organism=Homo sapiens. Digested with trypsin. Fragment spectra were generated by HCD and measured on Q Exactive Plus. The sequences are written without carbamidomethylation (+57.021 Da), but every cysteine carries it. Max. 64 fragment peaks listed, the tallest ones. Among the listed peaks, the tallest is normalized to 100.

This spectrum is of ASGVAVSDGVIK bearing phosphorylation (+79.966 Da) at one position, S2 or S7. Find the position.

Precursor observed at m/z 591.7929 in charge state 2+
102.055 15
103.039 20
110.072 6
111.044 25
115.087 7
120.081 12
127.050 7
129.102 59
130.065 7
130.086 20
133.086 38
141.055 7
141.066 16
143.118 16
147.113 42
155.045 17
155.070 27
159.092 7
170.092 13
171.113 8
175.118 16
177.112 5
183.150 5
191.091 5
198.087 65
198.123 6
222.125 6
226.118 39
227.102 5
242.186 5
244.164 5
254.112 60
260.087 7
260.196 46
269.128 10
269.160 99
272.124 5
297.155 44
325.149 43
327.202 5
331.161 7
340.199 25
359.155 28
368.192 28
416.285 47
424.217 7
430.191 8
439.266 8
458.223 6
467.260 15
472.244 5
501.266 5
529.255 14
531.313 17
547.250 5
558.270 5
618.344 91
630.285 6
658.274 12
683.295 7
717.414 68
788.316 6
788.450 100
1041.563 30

A modification at S2 accounts for y(6) at 618.344, y(7) at 717.414 and y(8) at 788.450, whereas one at S7 does not. The site turns out to be S2: AS[Phospho]GVAVSDGVIK.

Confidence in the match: 0.99
Peak labels: 147.11 -> y(1), 260.20 -> y(2), 416.29 -> y(4), 531.31 -> y(5), 618.34 -> y(6), 717.41 -> y(7), 788.45 -> y(8), 129.10 -> y(1)-H2O, 130.09 -> y(1)-NH3, 242.19 -> y(2)-H2O, 141.07 -> b(2)-H3PO4, 198.09 -> b(3)-H3PO4, 297.16 -> b(4)-H3PO4, 368.19 -> b(5)-H3PO4, 467.26 -> b(6)-H3PO4, 143.12 -> internal VA-CO, 171.11 -> internal VA, 260.09 -> internal SDG, 272.12 -> internal DGV, 327.20 -> internal GVAV, 359.16 -> internal VSDG